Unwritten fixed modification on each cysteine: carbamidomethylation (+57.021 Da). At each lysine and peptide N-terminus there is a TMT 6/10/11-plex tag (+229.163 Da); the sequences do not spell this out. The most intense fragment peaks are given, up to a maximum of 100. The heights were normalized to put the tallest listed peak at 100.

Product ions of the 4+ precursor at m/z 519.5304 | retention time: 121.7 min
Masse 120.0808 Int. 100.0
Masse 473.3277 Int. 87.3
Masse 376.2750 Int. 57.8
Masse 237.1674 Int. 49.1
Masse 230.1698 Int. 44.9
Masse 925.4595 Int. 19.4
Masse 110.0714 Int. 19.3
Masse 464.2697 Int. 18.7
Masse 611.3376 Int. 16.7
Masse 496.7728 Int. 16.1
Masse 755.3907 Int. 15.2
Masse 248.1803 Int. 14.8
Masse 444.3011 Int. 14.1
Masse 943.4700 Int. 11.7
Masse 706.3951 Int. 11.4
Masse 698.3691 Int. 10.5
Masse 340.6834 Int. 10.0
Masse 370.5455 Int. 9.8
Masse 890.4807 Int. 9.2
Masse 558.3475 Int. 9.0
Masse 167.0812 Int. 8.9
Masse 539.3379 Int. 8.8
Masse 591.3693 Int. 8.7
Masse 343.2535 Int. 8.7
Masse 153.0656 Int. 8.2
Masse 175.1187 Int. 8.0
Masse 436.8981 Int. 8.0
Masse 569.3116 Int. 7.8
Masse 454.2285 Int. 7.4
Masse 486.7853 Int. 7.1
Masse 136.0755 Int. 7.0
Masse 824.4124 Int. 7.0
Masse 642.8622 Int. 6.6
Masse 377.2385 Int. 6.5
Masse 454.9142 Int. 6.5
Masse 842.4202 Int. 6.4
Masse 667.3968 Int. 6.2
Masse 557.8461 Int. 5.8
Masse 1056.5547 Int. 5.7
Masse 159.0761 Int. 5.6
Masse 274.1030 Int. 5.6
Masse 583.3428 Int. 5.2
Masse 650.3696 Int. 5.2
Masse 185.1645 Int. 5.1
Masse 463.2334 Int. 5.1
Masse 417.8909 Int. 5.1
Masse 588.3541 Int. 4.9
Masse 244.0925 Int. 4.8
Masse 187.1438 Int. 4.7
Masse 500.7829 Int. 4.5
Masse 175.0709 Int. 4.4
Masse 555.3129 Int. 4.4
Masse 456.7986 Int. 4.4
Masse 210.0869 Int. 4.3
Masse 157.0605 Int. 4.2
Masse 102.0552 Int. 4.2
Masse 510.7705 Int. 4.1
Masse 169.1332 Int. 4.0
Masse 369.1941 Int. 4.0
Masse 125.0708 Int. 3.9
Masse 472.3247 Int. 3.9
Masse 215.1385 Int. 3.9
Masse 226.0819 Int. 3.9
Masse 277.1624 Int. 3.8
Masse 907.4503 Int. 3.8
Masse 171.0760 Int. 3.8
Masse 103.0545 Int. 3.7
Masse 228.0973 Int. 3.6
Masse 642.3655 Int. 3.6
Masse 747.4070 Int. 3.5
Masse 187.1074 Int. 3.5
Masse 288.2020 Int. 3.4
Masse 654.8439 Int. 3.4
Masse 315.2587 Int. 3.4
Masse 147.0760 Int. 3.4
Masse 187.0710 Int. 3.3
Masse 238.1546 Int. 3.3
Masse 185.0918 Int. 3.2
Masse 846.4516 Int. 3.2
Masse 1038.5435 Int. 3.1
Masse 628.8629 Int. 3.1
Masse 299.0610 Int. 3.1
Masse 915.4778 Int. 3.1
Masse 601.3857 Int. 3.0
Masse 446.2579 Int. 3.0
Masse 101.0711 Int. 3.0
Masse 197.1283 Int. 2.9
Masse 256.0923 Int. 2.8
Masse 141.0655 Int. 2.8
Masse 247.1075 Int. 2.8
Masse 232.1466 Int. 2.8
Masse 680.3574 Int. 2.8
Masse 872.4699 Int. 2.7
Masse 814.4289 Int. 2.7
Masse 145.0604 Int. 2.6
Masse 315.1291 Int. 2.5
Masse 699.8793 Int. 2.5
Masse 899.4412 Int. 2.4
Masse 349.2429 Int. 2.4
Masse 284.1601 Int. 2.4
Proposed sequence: FSFSGSTLVSSSADPK - 0.99
Mass error: -3.0 ppm
Explained intensity: 59%
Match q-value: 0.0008
Source protein: Neutral alpha-glucosidase AB (Ganab, Q8BHN3)
Position in protein: 865-880
Protein's organism: Mus musculus
Measured neutral mass: 2074.092 Da
Fragment assignments: 376.2750 [y1]; 473.3277 [y2]; 237.1674 [y2^2+]; 588.3541 [y3]; 377.2385 [b1]; 464.2697 [b2]; 611.3376 [b3]; 698.3691 [b4]; 755.3907 [b5]; 842.4202 [b6]; 943.4700 [b7]; 1056.5547 [b8]; 642.3655 [y4-NH3]; 446.2579 [b2-H2O]; 680.3574 [b4-H2O]; 824.4124 [b6-H2O]; 925.4595 [b7-H2O]; 1038.5435 [b8-H2O]; 349.2429 [a1]; 583.3428 [a3]; 814.4289 [a6]; 915.4778 [a7]; 141.0655 [SA-H2O internal]; 145.0604 [SG internal]; 147.0760 [SS-CO internal]; 157.0605 [SS-H2O internal]; 159.0761 [SA internal]; 175.0709 [SS internal]; 187.0710 [AD internal]; 187.1074 [VS internal]; 187.1438 [TL-CO internal]; 197.1283 [TL-H2O internal]; 215.1385 [TL internal]; 256.0923 [SAD-H2O internal]; 274.1030 [SAD internal]; 120.0808 [F immonium]; 230.1698 [cleaved tag]

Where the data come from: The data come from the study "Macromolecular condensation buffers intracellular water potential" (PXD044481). Species sampled: Mus musculus. Experimental condition: material: primary lung fibroblasts; tmt channels: control, hypoosmotic, hyperosmotic, low temperature, high temperature (duplicates) mixed in one run. The proteins had been digested by trypsin. Instrument: Q Exactive, HCD.